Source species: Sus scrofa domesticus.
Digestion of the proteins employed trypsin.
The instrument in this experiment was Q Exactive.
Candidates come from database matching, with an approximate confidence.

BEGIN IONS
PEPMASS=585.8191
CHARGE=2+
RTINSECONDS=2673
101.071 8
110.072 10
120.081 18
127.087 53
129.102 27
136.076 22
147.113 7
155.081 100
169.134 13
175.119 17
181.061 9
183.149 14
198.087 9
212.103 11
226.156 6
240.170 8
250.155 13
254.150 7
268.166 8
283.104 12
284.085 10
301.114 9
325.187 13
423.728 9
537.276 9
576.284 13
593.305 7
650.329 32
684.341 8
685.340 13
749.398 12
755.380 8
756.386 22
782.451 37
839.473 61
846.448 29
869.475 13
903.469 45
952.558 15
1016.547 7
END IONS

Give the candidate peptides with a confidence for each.
#1 GPIGPVGSAM[+15.9949]LR (99%)

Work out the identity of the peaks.
155.081 = b2, 839.473 = y9-CH4SO, 127.087 = a2, 903.469 = y9, 782.451 = y8-CH4SO, 650.329 = y6, 846.448 = y8, 175.119 = y1, 952.558 = y10-CH4SO, 250.155 = b3-H2O, 325.187 = b4, 576.284 = y5-NH3, 749.398 = y7, 423.728 = y8++, 240.170 = a3, 268.166 = b3, 1016.547 = y10, 593.305 = y5, 254.150 = int GPV

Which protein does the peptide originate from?
PZP alpha-2-macroglobulin like (PZP, A0A8D0PV72), residues 747 to 758; it is shared, with other genes numbering 35.

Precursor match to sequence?
Calculated m/z: 585.8186; error: +0.8 ppm.